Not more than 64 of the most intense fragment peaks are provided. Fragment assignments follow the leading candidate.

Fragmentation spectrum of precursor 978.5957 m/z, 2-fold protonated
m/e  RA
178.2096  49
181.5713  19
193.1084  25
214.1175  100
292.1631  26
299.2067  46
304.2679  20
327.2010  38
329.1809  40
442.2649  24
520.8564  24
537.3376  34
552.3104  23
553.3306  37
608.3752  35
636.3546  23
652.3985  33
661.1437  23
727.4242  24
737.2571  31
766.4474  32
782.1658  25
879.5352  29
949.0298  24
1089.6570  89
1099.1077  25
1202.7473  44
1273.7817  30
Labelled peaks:
  537.3376 y4
  608.3752 y5 +A
  766.4474 y7 +SA
  879.5352 y8 +L
  1089.6570 y10 +PL
  1202.7473 y11 +L
  1273.7817 y12 +A
  214.1175 b3 +AAA
  327.2010 b4 +I
  552.3104 b7-H2O
  299.2067 a4
  292.1631 int. YK
  329.1809 int. GSLA
  553.3306 int. PLLSAA
First choice: AAAIVGSLALPLLSAAVYKK
Confidence in the match: high
Explained intensity: 62%
Source protein: PrgI family protein (Fjoh_4165, A5FC97)
Residues: 51-70
Observed mass: 1955.177 Da

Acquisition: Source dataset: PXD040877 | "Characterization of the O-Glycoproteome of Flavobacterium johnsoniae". The sample derives from Flavobacterium johnsoniae UW101. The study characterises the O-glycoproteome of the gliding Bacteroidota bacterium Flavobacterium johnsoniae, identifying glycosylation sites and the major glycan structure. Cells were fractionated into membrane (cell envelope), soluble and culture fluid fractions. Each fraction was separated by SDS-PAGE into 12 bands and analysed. The sample: strain: UW101; material: soluble fraction; extract: SDS-PAGE gel bands, trypsin digest. The enzyme used for digestion was trypsin. Data acquired on Orbitrap Fusion Lumos.